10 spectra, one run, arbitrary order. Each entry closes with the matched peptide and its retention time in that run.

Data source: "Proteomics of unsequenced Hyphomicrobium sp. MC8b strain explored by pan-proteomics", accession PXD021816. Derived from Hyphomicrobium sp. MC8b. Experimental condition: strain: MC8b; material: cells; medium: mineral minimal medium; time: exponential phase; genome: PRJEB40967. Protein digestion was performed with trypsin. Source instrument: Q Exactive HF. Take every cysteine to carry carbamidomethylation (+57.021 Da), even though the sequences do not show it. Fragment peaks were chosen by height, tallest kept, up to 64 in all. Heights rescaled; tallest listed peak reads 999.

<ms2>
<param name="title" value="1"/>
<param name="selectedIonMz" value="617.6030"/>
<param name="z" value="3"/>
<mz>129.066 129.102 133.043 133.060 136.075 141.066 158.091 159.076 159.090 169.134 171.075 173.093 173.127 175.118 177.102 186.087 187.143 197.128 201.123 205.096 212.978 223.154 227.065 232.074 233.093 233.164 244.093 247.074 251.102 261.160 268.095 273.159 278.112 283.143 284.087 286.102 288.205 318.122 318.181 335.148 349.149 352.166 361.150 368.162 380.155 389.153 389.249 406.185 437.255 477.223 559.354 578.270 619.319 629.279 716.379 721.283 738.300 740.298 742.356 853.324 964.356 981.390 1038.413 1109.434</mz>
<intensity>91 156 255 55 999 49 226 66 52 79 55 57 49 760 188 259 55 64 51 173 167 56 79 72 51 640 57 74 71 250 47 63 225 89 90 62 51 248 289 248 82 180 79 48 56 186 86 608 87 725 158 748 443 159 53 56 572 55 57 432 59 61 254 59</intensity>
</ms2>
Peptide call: IFGFYNAGQDCTAACR
Posterior probability: 99%
What each peak is: 175.118 (y1); 335.148 (y2); 406.185 (y3); 477.223 (y4); 578.270 (y5); 738.300 (y6); 853.324 (y7); 981.390 (y8); 1038.413 (y9); 1109.434 (y10); 261.160 (b2); 318.181 (b3); 742.356 (b6); 158.091 (y1-NH3); 318.122 (y2-NH3); 964.356 (y8-NH3); 233.164 (a2); 129.066 (int. AG); 173.093 (int. TA); 177.102 (int. FG-CO); 186.087 (int. NA); 205.096 (int. FG); 232.074 (int. AC); 244.093 (int. QD); 278.112 (int. YN); 349.149 (int. YNA); 352.166 (int. FGF); 368.162 (int. GFY); 133.043 (Imm-C(cam)); 136.075 (Imm-Y)
Elution time: 63.6 minutes

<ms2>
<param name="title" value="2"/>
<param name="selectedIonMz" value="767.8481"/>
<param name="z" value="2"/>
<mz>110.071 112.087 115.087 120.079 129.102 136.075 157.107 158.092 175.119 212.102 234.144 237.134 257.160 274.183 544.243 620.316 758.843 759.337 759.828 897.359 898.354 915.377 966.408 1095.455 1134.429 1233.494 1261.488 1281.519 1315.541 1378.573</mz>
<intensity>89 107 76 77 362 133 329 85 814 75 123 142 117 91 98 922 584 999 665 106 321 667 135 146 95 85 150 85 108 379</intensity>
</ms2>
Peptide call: RPWECADMSQVR
Posterior probability: 99%
What each peak is: 175.119 (y1); 274.183 (y2); 620.316 (y5); 966.408 (y8); 1095.455 (y9); 1281.519 (y10); 1378.573 (y11); 915.377 (b7); 1261.488 (b10); 157.107 (y1-H2O); 158.092 (y1-NH3); 257.160 (y2-NH3); 237.134 (b2-NH3); 897.359 (b7-H2O); 898.354 (b7-NH3); 758.843 (p-H2O(2+)); 759.337 (p-NH3(2+)); 112.087 (Imm-R-NH3)
Elution time: 34.4 minutes

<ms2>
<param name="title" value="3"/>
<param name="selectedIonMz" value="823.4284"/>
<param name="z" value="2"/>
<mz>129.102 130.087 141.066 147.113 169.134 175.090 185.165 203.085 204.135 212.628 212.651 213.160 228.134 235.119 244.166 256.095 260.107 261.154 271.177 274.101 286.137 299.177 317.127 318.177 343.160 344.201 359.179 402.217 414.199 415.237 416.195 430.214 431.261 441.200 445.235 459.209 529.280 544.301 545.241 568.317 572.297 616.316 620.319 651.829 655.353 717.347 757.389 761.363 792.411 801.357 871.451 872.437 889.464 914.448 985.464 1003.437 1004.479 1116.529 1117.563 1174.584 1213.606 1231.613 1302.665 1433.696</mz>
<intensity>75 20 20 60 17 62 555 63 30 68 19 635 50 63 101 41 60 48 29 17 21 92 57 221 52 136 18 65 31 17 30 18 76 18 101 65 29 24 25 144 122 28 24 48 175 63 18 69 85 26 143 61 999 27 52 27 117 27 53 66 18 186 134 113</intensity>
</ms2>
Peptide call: VIMAGGIDPHSHIGGGK
Posterior probability: 99%
What each peak is: 147.113 (y1); 204.135 (y2); 261.154 (y3); 318.177 (y4); 431.261 (y5); 568.317 (y6); 655.353 (y7); 792.411 (y8); 889.464 (y9); 445.235 (y9(2+)); 1004.479 (y10); 1117.563 (y11); 1174.584 (y12); 1231.613 (y13); 616.316 (y13(2+)); 1302.665 (y14); 651.829 (y14(2+)); 1433.696 (y15); 717.347 (y15(2+)); 213.160 (b2); 344.201 (b3); 415.237 (b4); 529.280 (b6); 757.389 (b8); 129.102 (y1-H2O); 130.087 (y1-NH3); 871.451 (y9-H2O); 872.437 (y9-NH3); 1213.606 (y13-H2O); 185.165 (a2); 175.090 (int. MA-CO); 203.085 (int. MA); 228.134 (int. GGI); 235.119 (int. PH); 260.107 (int. MAG); 286.137 (int. GID); 317.127 (int. MAGG); 343.160 (int. GGID); 459.209 (int. PHSH); 572.297 (int. PHSHI)
Elution time: 32.3 minutes

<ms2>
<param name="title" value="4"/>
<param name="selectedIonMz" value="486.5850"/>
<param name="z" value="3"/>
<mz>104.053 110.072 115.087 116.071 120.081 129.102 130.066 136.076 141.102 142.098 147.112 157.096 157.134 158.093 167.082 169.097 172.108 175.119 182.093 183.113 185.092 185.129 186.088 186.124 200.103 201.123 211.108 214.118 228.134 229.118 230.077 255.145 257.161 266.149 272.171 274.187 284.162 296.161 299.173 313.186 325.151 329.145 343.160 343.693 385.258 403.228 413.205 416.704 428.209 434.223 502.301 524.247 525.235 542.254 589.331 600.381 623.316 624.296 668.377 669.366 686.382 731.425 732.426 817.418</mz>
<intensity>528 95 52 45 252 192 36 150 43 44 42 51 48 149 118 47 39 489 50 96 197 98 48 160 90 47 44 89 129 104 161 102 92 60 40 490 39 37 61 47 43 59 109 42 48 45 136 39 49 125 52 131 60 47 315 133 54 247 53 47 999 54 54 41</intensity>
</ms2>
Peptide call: QALDNVMPSVEVR
Posterior probability: 99%
What each peak is: 175.119 (y1); 274.187 (y2); 403.228 (y3); 502.301 (y4); 589.331 (y5); 686.382 (y6); 343.693 (y6(2+)); 817.418 (y7); 200.103 (b2); 313.186 (b3); 428.209 (b4); 542.254 (b5); 158.093 (y1-NH3); 257.161 (y2-NH3); 668.377 (y6-H2O); 669.366 (y6-NH3); 182.093 (b2-H2O); 296.161 (b3-NH3); 524.247 (b5-H2O); 525.235 (b5-NH3); 623.316 (b6-H2O); 624.296 (b6-NH3); 172.108 (a2); 157.096 (int. PS-CO); 157.134 (int. AL-CO); 167.082 (int. PS-H2O); 185.092 (int. PS); 185.129 (int. AL); 186.124 (int. NV-CO); 201.123 (int. LD-CO); 214.118 (int. NV); 229.118 (int. LD); 230.077 (int. DN); 266.149 (int. PSV-H2O); 284.162 (int. PSV); 329.145 (int. DNV); 343.160 (int. LDN); 413.205 (int. PSVE); 104.053 (Imm-M)
Elution time: 60.5 minutes

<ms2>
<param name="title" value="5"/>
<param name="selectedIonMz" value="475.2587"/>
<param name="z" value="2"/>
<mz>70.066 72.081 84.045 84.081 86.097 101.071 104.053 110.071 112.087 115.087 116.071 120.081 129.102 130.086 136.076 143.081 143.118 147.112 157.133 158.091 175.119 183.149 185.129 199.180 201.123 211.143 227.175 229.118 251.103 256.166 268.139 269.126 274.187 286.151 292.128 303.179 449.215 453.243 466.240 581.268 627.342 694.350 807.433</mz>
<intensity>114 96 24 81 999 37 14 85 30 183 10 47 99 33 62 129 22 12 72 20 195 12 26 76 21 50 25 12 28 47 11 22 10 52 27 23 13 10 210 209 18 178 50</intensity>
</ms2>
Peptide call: AALLDYQR
Posterior probability: 99%
What each peak is: 175.119 (y1); 303.179 (y2); 466.240 (y3); 581.268 (y4); 694.350 (y5); 807.433 (y6); 143.081 (b2); 256.166 (b3); 158.091 (y1-NH3); 286.151 (y2-NH3); 449.215 (y3-NH3); 115.087 (a2); 157.133 (int. AL-CO); 185.129 (int. AL); 199.180 (int. LL-CO); 201.123 (int. LD-CO); 227.175 (int. LL); 229.118 (int. LD); 292.128 (int. YQ); 84.045 (Imm-Q-NH3); 86.097 (Imm-L/I); 101.071 (Imm-Q); 112.087 (Imm-R-NH3); 136.076 (Imm-Y)
Elution time: 39.7 minutes

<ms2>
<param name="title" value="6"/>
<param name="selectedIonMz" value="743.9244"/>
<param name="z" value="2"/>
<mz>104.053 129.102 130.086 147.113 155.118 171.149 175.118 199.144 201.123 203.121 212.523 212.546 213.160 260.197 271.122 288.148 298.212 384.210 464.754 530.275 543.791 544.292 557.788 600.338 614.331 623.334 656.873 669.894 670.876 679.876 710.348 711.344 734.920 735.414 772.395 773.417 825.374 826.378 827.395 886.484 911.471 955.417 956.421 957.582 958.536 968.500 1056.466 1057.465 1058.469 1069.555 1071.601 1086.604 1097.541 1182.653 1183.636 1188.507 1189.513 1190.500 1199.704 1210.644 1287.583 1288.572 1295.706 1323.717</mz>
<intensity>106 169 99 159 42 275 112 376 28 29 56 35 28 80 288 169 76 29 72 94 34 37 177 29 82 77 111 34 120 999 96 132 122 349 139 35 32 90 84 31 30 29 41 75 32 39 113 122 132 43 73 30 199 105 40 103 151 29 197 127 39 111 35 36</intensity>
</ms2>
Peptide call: MRLEIERGELLK
Posterior probability: 99%
What each peak is: 147.113 (y1); 260.197 (y2); 957.582 (y8); 1086.604 (y9); 1199.704 (y10); 288.148 (b2); 530.275 (b4); 772.395 (b6); 464.754 (b7(2+)); 557.788 (b9(2+)); 614.331 (b10(2+)); 670.876 (b11(2+)); 129.102 (y1-H2O); 130.086 (y1-NH3); 1182.653 (y10-NH3); 669.894 (y11-NH3(2+)); 271.122 (b2-NH3); 384.210 (b3-NH3); 911.471 (b7-NH3); 968.500 (b8-NH3); 1097.541 (b9-NH3); 1210.644 (b10-NH3); 1323.717 (b11-NH3); 734.920 (p-H2O(2+)); 735.414 (p-NH3(2+)); 104.053 (Imm-M)
Elution time: 44.4 minutes

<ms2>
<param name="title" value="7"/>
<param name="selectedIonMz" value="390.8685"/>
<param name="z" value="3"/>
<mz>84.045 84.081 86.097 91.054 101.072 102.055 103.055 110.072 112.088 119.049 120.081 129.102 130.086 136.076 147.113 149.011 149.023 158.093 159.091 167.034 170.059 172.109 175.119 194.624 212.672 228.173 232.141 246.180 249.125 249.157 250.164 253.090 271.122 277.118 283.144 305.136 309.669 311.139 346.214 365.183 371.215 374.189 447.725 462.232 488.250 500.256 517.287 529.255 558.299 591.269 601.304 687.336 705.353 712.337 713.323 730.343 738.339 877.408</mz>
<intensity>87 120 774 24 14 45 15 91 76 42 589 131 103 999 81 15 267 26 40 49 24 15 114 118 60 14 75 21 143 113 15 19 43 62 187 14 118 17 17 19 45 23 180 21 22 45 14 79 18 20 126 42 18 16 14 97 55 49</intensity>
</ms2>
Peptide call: IYFETERGR
Posterior probability: 99%
What each peak is: 175.119 (y1); 232.141 (y2); 194.624 (y3(2+)); 517.287 (y4); 309.669 (y5(2+)); 374.189 (y6(2+)); 447.725 (y7(2+)); 529.255 (y8(2+)); 158.093 (y1-NH3); 371.215 (y3-NH3); 500.256 (y4-NH3); 601.304 (y5-NH3); 730.343 (y6-NH3); 365.183 (y6-H2O(2+)); 877.408 (y7-NH3); 249.157 (a2); 249.125 (int. FE-CO); 277.118 (int. FE); 283.144 (int. YF-CO); 311.139 (int. YF); 84.045 (Imm-E-H2O); 86.097 (Imm-L/I); 102.055 (Imm-E); 112.088 (Imm-R-NH3); 120.081 (Imm-F); 136.076 (Imm-Y)
Elution time: 25.8 minutes

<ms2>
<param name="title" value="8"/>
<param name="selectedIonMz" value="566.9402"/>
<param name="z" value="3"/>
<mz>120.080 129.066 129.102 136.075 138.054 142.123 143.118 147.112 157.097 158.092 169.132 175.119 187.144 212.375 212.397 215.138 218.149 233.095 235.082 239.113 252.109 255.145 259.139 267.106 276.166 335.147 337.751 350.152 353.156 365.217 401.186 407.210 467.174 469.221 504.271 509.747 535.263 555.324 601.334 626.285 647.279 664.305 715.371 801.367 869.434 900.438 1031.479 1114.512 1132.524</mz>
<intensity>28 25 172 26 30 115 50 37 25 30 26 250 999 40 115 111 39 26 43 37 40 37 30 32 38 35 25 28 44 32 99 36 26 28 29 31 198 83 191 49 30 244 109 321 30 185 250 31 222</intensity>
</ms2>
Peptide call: TITNHTMVHEQMTR
Posterior probability: 99%
What each peak is: 175.119 (y1); 276.166 (y2); 407.210 (y3); 535.263 (y4); 664.305 (y5); 801.367 (y6); 401.186 (y6(2+)); 900.438 (y7); 1031.479 (y8); 1132.524 (y9); 215.138 (b2); 158.092 (y1-NH3); 259.139 (y2-NH3); 647.279 (y5-NH3); 1114.512 (y9-H2O); 626.285 (y10-H2O(2+)); 509.747 (b9-NH3(2+)); 187.144 (a2); 233.095 (int. TM); 239.113 (int. HT); 252.109 (int. NH); 267.106 (int. HE); 335.147 (int. TNH-H2O); 353.156 (int. TNH); 469.221 (int. HTMV)
Elution time: 17.6 minutes

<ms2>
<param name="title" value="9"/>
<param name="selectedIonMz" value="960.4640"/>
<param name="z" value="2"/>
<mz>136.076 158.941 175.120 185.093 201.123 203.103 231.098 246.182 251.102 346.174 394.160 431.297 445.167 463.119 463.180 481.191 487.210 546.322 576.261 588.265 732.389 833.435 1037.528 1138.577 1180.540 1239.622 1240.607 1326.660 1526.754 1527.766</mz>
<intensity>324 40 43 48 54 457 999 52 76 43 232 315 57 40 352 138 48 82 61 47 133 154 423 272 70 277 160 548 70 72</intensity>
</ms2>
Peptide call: TEYSISTTGFTGEDGKVK
Posterior probability: 99%
What each peak is: 246.182 (y2); 431.297 (y4); 546.322 (y5); 732.389 (y7); 833.435 (y8); 1037.528 (y10); 1138.577 (y11); 1239.622 (y12); 1326.660 (y13); 1526.754 (y15); 231.098 (b2); 394.160 (b3); 481.191 (b4); 463.180 (b4-H2O); 576.261 (b5-H2O); 203.103 (a2); 201.123 (int. SI); 251.102 (int. YS); 136.076 (Imm-Y); 1527.766 (y15 iso1)
Elution time: 44.6 minutes

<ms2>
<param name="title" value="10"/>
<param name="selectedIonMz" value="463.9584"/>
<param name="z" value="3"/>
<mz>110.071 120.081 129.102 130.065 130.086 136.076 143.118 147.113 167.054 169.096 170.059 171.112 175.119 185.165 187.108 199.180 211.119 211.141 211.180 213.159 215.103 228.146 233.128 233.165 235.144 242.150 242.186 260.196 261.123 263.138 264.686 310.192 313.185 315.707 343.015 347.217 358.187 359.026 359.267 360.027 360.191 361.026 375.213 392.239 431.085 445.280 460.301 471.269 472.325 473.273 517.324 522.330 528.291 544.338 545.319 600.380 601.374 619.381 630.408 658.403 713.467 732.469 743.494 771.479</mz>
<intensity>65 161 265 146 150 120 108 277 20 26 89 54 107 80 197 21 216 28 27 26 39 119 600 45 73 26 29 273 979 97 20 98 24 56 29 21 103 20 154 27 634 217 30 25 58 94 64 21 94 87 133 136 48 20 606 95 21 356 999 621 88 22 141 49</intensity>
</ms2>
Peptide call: ARFLGLLPYVIK
Posterior probability: 99%
What each peak is: 147.113 (y1); 260.196 (y2); 359.267 (y3); 522.330 (y4); 619.381 (y5); 310.192 (y5(2+)); 732.469 (y6); 228.146 (b2); 375.213 (b3); 545.319 (b5); 658.403 (b6); 771.479 (b7); 129.102 (y1-H2O); 130.086 (y1-NH3); 242.186 (y2-H2O); 211.119 (b2-NH3); 358.187 (b3-NH3); 471.269 (b4-NH3); 528.291 (b5-NH3); 347.217 (a3); 517.324 (a5); 630.408 (a6); 743.494 (a7); 360.191 (int. PYV); 473.273 (int. LPYV); 120.081 (Imm-F); 136.076 (Imm-Y)
Elution time: 78.0 minutes